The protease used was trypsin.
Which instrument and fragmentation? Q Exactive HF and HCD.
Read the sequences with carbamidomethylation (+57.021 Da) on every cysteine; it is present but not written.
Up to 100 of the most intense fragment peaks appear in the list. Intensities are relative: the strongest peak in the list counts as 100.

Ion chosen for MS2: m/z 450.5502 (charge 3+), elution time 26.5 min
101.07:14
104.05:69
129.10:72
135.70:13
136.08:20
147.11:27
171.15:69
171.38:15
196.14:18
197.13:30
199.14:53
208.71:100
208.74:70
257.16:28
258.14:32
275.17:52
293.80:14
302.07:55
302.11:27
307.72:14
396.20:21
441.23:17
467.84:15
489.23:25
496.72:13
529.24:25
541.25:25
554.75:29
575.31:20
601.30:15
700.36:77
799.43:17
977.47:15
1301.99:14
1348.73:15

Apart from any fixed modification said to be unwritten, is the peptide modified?
No.

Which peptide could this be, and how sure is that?
- QLMGESEGKDQK (99%)

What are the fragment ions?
{"y1": 147.11, "y2": 275.17, "y5": 575.31, "y7++": 396.20, "y9++": 489.23, "y10++": 554.75, "y1-H2O": 129.10, "y2-H2O": 257.16, "y2-NH3": 258.14, "b5-H2O": 541.25, "b10-H2O++": 529.24, "a1": 101.07, "Imm-M": 104.05}

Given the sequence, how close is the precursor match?
The error is -0.4 ppm relative to the theoretical m/z of 450.5504.

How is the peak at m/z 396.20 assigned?
m/z 396.20 is due to y7++, that is, the last 7 residues (SEGKDQK), charge 2+.

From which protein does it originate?
Glucose-6-phosphate isomerase (pgi, A0A3Q8CCP8, Liquorilactobacillus nagelii), residues 286 to 297 (not unique: other genes encoding it, 1).